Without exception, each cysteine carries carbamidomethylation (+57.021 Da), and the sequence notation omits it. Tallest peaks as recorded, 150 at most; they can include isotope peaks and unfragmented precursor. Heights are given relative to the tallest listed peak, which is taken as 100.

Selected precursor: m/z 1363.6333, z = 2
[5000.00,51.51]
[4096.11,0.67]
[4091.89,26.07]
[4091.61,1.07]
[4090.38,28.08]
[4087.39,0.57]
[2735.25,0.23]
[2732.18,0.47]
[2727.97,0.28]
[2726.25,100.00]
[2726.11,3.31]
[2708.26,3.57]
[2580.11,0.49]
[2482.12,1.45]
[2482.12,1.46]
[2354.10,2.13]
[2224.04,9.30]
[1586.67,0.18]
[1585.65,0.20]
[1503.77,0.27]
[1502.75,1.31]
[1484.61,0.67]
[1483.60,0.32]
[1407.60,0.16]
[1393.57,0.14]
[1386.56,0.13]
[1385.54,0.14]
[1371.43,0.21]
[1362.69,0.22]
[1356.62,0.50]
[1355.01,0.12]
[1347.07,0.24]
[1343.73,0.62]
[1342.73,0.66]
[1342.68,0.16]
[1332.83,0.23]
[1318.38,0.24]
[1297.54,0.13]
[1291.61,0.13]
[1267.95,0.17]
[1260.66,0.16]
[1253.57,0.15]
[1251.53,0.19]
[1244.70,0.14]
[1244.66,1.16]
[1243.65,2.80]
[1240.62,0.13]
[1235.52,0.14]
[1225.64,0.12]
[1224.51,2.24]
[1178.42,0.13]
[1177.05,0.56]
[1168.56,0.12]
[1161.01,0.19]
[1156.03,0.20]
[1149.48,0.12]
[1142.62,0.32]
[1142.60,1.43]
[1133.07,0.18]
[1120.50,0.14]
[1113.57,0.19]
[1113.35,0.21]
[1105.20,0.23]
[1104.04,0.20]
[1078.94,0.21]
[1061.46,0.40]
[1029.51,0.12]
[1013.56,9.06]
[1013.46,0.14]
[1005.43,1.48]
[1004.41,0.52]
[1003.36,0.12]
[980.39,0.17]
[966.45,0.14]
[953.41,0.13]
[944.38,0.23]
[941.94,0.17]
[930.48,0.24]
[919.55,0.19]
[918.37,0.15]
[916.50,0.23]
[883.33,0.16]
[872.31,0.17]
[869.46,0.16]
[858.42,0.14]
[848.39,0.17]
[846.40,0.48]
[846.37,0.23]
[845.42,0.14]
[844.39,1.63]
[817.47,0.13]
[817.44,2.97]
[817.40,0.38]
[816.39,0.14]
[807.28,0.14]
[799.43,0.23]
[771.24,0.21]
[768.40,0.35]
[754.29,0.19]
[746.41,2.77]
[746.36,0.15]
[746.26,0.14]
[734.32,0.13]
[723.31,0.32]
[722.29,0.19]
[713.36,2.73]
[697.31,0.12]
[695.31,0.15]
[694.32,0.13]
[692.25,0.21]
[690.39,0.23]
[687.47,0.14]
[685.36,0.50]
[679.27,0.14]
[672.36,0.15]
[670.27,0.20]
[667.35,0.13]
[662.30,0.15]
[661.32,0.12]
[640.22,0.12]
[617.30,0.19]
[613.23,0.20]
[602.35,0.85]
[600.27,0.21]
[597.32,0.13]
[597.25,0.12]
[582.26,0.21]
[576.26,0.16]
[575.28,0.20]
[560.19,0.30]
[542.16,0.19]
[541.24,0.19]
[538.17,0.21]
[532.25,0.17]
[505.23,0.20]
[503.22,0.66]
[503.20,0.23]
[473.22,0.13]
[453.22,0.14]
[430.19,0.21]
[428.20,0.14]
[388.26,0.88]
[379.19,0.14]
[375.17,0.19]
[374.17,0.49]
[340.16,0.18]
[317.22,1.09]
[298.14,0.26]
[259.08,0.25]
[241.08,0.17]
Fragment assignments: y3 +GIK 317.22 | y4 +A 388.26 | y6 +DV 602.35 | y8 +GS 746.41 | y9 +A 817.44 | y10 +V 916.50 | y11 +P 1013.56 | y12 +E 1142.60 | y13 +T 1243.65 | y14 +V 1342.73 | y15 +C 1502.75 | y18²⁺ +CGY 941.94 | y21 +PLM 2224.04 | y22²⁺ +E 1177.05 | y23 +E 2482.12 | b3 +MIE 374.17 | b4 +E 503.22 | b5 +P 600.27 | b6 +L 713.36 | b7 +M 844.39 | b9 +CG 1061.46 | b10 +Y 1224.51 | b12 +CV 1483.60 | y7-NH3 672.36 | y9-H2O 799.43 | y13-H2O 1225.64 | b5-H2O 582.26 | a6 685.36 | a7 816.39 | precursor 2726.25 | b3 13C 375.17 | y13 13C 1244.66 | y14 13C 1343.73
ID: MIEEPLMCGYCVTEPVAGSDVAGIK (prob. 90%)
PTMs: only the fixed ones
Chemical formula: C116H188N28O39S4
Precursor mass error: +1.8 ppm
Backbone bonds with an ion: 18 of 24
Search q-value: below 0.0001
Measured neutral mass: 2725.252 Da

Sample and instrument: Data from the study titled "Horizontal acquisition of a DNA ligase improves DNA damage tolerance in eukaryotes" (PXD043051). The analysed material came from Adineta vaga. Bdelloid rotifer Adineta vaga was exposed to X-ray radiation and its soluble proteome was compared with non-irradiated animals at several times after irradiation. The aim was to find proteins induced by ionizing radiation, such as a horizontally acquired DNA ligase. Digestion: trypsin. The experiment used timsTOF Pro as its mass spectrometer.